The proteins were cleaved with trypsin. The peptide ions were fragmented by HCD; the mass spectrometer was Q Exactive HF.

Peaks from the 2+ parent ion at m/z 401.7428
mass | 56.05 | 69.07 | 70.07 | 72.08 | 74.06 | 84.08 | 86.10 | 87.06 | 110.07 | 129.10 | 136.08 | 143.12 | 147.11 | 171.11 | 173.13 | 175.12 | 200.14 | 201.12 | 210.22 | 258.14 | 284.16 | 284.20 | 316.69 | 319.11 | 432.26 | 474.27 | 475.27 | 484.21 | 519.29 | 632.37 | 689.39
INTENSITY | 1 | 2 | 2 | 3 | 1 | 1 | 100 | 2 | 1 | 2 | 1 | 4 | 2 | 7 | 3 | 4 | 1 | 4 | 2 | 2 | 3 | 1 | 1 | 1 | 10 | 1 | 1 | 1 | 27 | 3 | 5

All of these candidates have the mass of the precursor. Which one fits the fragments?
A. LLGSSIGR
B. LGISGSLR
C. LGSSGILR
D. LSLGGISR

B, LGISGSLR. The matched b and y ions number 5 for A, 8 for B, 6 for C and 4 for D.

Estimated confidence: 0.99
Ions assigned: 86.10 is L/I immonium, 519.29 is y5, 432.26 is y4, 171.11 is b2, 689.39 is y7, 143.12 is a2, 175.12 is y1, 201.12 is internal IS, 173.13 is internal IS-CO, 632.37 is y6, 258.14 is internal GIS, 316.69 is y6^2+, 284.20 is b3